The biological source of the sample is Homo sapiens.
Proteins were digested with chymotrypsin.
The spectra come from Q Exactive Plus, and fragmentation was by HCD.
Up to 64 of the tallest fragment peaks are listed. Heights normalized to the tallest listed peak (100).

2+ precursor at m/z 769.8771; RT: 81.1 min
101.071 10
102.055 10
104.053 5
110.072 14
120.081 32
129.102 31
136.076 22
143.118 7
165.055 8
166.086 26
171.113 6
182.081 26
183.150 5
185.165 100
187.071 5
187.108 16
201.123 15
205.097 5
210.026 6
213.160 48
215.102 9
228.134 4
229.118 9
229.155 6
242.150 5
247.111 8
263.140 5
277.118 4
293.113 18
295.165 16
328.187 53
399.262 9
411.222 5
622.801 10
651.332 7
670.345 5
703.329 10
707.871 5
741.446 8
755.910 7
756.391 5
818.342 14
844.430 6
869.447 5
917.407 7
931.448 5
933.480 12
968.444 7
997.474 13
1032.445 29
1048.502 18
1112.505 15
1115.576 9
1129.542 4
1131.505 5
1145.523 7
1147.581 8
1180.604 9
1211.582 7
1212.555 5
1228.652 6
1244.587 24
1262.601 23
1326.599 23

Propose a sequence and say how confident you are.
LVDVDGNRM[Oxidation]LDLY
How sure: 0.99

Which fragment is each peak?
182.081 = y1; 295.165 = y2; 997.474 = y8; 1112.505 = y9; 1211.582 = y10; 1326.599 = y11; 213.160 = b2; 328.187 = b3; 869.447 = b8; 1244.587 = b11; 622.801 = b11^2; 933.480 = y8-CH4SO; 1048.502 = y9-CH4SO; 1147.581 = y10-CH4SO; 1262.601 = y11-CH4SO; 185.165 = a2; 187.108 = internal VD-CO; 201.123 = internal LD-CO; 215.102 = internal VD; 229.118 = internal LD; 104.053 = M immonium; 136.076 = Y immonium

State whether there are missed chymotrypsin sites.
3 skipped, after L1, L10 and L12.

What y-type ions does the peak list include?
y1, y2, y8, y9, y10 and y11.